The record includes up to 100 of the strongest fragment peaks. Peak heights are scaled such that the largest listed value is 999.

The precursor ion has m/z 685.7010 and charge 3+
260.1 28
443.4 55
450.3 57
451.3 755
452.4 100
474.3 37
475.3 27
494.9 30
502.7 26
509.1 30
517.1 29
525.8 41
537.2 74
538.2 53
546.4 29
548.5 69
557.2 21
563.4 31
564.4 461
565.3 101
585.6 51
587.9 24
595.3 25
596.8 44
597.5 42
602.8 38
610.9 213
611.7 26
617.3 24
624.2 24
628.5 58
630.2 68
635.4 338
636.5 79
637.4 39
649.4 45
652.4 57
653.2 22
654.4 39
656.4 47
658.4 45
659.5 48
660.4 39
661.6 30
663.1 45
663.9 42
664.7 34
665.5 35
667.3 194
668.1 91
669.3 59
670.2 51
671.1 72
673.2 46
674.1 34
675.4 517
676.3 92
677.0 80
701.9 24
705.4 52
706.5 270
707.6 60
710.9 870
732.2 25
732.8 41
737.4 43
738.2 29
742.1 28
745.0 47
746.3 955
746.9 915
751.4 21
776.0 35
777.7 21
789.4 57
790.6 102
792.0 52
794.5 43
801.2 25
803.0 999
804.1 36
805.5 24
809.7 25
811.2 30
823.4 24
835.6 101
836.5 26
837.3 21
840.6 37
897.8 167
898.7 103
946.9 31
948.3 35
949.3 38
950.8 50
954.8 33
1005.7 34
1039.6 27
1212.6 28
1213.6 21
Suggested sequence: [TMTpro]-DHVNDMGFEAAIK[TMTpro]
Probability: 0.99
Share of listed intensity explained: 58%
Cleavages seen: 7 of 12
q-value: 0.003
Species: Homo sapiens
Peak annotations:
  451.3 y1+
  564.4 y2+
  635.4 y3+
  706.5 y4+
  835.6 y5+
  1039.6 y7+
  656.4 b3+
  610.9 b8++
  675.4 b9++
  710.9 b10++
  746.3 b11++
  803.0 b12++
  667.3 b9-NH3++
  452.4 y1+ iso1
  565.3 y2+ iso1
  636.5 y3+ iso1
  707.6 y4+ iso1
  836.5 y5+ iso1

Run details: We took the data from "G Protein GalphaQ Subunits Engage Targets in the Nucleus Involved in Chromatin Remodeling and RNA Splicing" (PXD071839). Taxon: Homo sapiens. The proteins had been digested by trypsin. The mass spectrometer used was Orbitrap Fusion, with CID as the fragmentation method. Expect fragment mass errors of up to 0.5 m/z.